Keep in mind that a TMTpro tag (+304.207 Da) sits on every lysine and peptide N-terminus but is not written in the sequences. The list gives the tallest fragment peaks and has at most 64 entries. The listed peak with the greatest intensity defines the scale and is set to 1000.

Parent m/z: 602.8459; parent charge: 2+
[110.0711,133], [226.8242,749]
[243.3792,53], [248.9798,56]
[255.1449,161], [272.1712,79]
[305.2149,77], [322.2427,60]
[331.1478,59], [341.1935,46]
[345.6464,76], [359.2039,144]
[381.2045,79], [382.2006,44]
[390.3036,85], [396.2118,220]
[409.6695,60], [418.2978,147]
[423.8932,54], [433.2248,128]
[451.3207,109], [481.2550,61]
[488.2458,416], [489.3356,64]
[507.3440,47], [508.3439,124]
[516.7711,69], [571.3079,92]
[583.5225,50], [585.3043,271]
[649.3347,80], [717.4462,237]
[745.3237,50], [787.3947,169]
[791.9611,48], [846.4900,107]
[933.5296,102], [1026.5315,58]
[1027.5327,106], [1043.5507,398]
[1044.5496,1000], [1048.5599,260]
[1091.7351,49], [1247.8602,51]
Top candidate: IALDESPR
ID confidence: 0.99
Alternatives: -
Formula: C46[13C]7H90N12[15N]2O17 | Calculated mass: 1203.6784 Da | Precursor mass error: -0.9 ppm | Backbone bonds with an ion: 5 of 7 | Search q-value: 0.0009
Fragment assignments: 272.1712 y2, 359.2039 y3, 488.2458 y4, 787.3947 y7, 418.2978 b1, 489.3356 b2, 717.4462 b4, 846.4900 b5, 933.5296 b6, 255.1449 y2-NH3, 341.1935 y3-H2O, 390.3036 a1, 305.2149 intact tag

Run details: Proteins were proteolysed with trypsin. Tandem mass spectra were obtained on Orbitrap Fusion Lumos.